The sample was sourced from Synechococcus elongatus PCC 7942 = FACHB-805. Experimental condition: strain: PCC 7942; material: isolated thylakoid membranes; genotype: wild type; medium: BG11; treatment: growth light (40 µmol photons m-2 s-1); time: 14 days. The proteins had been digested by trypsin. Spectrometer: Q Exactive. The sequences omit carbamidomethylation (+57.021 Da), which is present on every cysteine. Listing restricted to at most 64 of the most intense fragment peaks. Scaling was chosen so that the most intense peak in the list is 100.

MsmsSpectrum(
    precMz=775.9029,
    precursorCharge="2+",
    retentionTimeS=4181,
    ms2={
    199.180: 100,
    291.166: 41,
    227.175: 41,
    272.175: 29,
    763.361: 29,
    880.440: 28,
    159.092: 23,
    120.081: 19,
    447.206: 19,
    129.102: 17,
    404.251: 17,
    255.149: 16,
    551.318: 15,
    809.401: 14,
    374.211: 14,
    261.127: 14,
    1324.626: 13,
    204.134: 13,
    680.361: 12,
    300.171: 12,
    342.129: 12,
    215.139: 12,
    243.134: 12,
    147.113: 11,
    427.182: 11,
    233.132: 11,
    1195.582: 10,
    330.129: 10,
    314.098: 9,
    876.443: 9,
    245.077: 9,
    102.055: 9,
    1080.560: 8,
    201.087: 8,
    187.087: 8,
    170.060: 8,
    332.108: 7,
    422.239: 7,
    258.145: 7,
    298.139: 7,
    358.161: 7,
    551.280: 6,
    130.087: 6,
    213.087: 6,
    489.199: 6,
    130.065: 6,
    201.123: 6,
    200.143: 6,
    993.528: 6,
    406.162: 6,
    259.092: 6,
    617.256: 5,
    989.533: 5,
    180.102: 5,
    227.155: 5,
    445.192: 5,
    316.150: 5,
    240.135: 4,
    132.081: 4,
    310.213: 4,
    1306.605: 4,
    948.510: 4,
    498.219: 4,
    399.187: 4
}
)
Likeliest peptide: LLEDSLAEEFLSGK (high)
PTMs: none; Molecular formula: C69H111N15O25; Theoretical neutral mass: 1549.7876 Da; Intensity explained: 63%; Backbone bonds with an ion: 12 of 13; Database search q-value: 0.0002; Precursor neutral mass: 1549.791 Da
Matched peaks:
y(1) +K	147.113
y(2) +G	204.134
y(3) +S	291.166
y(4) +L	404.251
y(5) +F	551.318
y(6) +E	680.361
y(7) +E	809.401
y(8) +A	880.440
y(9) +L	993.528
y(10) +S	1080.560
y(11) +D	1195.582
y(12) +E	1324.626
b(2) +LL	227.175
y(1)-H2O	129.102
y(1)-NH3	130.087
y(12)-H2O	1306.605
a(2)	199.180
int. AE	201.087
int. SL	201.123
int. LE-CO	215.139
int. LSG-H2O	240.135
int. LE	243.134
int. ED	245.077
int. LSG	258.145
int. EE	259.092
int. DSL-H2O	298.139
int. EDS-H2O	314.098
int. DSL	316.150
int. AEE	330.129
int. EDS	332.108
int. LED	358.161
int. EEF	406.162
int. LEDS	445.192
Imm-E	102.055
Imm-F	120.081